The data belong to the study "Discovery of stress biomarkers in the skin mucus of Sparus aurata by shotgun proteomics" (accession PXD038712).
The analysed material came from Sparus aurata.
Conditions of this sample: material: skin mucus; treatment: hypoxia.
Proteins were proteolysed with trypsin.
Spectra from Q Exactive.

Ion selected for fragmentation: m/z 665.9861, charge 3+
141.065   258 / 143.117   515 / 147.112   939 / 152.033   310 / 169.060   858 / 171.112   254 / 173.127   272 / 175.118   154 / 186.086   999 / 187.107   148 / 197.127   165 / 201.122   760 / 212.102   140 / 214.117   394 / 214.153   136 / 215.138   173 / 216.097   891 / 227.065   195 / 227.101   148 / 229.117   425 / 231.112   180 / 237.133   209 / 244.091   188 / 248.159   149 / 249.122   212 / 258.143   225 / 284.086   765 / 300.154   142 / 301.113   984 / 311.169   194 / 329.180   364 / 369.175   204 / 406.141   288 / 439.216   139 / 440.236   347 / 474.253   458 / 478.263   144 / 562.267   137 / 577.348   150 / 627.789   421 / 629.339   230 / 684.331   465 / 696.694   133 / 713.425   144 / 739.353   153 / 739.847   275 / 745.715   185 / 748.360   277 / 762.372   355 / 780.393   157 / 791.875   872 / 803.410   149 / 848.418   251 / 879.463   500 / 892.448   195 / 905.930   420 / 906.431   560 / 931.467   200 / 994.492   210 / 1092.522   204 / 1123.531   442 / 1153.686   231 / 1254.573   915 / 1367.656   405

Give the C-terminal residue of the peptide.
Lysine, i.e. K.

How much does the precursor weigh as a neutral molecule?
Neutral mass: 1994.936 Da; formula: (m/z − 1.00728) × 3.

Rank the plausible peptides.
GQDLSQIMEDVRANYEK (confidence 99%)

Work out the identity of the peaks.
186.086: b2
301.113: b3
147.112: y1
1254.573: y10
216.097: internal SQ
791.875: y13^2
169.060: b2-NH3
284.086: b3-NH3
201.122: internal LS
906.431: y15^2 M+1
879.463: y7
684.331: y11^2
1123.531: y9
229.117: internal DL
627.789: y10^2
905.930: y15^2
1367.656: y11
329.180: internal LSQ
440.236: y7^2
748.360: y12^2
739.847: y12-NH3^2
173.127: internal LS-CO
848.418: y14^2
258.143: y2-H2O
994.492: y8
311.169: internal LSQ-H2O
244.091: internal QD
780.393: y6
739.353: y12-H2O^2
439.216: y3
562.267: y9^2